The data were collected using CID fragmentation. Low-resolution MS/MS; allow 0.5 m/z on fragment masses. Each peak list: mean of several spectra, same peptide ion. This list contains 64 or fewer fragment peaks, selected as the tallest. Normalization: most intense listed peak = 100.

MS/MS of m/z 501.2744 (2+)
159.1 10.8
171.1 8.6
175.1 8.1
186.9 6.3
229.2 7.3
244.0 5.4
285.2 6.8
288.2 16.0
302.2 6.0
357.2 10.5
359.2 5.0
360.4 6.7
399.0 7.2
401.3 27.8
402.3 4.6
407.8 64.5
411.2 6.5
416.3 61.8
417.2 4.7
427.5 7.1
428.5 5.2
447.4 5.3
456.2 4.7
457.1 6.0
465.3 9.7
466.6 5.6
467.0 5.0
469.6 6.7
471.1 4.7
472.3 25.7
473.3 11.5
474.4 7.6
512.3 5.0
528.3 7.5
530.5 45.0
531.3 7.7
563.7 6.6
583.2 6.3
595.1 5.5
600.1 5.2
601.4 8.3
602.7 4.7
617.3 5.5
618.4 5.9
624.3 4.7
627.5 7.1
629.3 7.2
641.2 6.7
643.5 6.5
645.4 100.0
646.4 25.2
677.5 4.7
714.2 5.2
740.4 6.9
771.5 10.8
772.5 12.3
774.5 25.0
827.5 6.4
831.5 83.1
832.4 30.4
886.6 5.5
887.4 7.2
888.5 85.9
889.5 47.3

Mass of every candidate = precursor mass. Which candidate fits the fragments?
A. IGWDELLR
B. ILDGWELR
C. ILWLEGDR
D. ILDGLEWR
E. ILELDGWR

A.

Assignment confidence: confident
Assignments: 645.4 [y5], 888.5 [y7], 831.5 [y6], 416.3 [y6^2], 889.5 [y7+i], 530.5 [y4], 832.4 [y6+i], 401.3 [y3], 472.3 [b4], 646.4 [y5+i], 288.2 [y2], 159.1 [Imm-W], 357.2 [b3], 171.1 [b2], 601.4 [b5], 175.1 [y1], 827.5 [b7], 583.2 [b5-18], 512.3 [y4-18], 402.3 [y3+i]